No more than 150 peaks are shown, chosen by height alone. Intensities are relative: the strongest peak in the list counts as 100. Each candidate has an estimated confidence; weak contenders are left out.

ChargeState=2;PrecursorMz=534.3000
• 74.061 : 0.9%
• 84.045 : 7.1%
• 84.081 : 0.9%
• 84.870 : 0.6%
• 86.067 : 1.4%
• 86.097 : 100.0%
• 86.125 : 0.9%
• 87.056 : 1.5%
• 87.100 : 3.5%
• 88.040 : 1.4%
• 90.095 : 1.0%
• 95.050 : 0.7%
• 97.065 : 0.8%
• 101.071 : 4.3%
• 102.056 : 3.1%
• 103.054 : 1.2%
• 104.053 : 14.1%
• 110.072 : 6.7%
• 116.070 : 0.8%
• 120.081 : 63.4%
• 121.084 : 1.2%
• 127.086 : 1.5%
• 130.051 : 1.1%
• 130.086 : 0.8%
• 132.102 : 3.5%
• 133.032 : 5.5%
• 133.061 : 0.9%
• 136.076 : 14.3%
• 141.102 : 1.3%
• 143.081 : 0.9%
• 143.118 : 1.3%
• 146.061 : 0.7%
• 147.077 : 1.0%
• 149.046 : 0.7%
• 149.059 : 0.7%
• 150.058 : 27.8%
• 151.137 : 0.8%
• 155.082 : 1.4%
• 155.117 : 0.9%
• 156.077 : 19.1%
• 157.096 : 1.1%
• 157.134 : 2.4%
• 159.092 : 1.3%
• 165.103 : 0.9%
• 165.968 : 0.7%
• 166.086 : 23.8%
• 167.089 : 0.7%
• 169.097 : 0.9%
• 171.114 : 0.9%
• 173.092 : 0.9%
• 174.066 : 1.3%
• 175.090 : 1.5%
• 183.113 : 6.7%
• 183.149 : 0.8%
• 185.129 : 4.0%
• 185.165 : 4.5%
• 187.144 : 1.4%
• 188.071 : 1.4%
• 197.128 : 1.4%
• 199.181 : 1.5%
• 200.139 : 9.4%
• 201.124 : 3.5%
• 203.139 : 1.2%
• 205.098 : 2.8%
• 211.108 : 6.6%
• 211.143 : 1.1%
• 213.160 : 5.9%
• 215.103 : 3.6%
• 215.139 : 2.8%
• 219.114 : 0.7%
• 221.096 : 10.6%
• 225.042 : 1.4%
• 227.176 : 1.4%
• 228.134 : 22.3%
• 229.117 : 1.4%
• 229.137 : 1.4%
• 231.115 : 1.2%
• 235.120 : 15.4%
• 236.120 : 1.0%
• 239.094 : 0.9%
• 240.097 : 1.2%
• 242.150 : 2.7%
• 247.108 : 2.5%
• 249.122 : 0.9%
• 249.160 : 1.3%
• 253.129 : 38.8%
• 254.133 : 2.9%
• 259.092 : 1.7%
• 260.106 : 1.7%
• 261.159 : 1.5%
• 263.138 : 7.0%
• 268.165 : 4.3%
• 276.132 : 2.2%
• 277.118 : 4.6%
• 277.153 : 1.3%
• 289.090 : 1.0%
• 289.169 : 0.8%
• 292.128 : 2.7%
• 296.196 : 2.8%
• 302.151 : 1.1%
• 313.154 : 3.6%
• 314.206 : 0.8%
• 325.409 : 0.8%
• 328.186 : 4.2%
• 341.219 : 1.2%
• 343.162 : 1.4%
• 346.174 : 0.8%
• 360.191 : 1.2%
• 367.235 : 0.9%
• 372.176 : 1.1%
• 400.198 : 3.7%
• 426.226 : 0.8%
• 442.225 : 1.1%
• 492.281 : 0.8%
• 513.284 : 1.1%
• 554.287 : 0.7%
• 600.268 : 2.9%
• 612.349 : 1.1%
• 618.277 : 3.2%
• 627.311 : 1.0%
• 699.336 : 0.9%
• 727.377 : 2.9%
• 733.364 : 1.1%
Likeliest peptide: INIDVLFPH [99%]
Formula: C51H78N12O13
Precursor error: +4.0 ppm
Bonds covered: 7 of 8
Species: Homo sapiens
What each peak is: 156.077 is y1 +H, 253.129 is y2 +P, 400.198 is y3 +F, 513.284 is y4 +L, 612.349 is y5 +V, 727.377 is y6 +D, 228.134 is b2 +IN, 341.219 is b3 +I, 235.120 is y2-18, 211.108 is b2-17, 200.139 is a2, 185.165 is int VL-28, 201.124 is int ID-28, 213.160 is int VL, 215.103 is int DV, 229.117 is int ID, 261.159 is int LF, 328.186 is int IDV, 343.162 is int NID, 86.097 is immonium L/I, 87.056 is immonium N, 88.040 is immonium D, 110.072 is immonium H, 120.081 is immonium F, 87.100 is immonium L/I 13C, 121.084 is immonium F 13C, 229.137 is b2 13C, 254.133 is y2 13C

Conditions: The sample was prepared from Homo sapiens. Recorded for this sample: material: cultured cells; fraction: HILIC fraction 5. Fragmented by HCD.